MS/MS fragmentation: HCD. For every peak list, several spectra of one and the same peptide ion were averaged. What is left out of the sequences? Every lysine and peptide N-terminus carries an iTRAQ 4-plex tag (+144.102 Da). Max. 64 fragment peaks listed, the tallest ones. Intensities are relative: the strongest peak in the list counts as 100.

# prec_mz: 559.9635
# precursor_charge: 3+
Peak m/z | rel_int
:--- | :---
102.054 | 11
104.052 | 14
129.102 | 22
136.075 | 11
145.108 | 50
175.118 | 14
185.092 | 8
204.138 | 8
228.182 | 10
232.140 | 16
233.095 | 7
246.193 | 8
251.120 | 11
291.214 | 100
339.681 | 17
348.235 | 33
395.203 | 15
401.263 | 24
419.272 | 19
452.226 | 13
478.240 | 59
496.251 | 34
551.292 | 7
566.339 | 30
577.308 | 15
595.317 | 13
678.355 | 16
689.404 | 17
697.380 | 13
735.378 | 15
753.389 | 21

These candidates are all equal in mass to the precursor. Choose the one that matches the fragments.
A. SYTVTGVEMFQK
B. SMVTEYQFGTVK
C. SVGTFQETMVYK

Candidate A. Matched b and y ions: 9 for A, 2 for B and 3 for C.

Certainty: 0.99
Peak labels:
y1+ +K 291.214
y2+ +Q 419.272
y3+ +F 566.339
y4+ +M 697.380
b1+ +S 232.140
b2+ +Y 395.203
b3+ +T 496.251
b4+ +V 595.317
b6+ +TG 753.389
y2-H2O+ 401.263
b3-H2O+ 478.240
b4-H2O+ 577.308
b5-H2O+ 678.355
b6-H2O+ 735.378
immonium E 102.054
immonium M 104.052
immonium Y 136.075
tag ion 145.108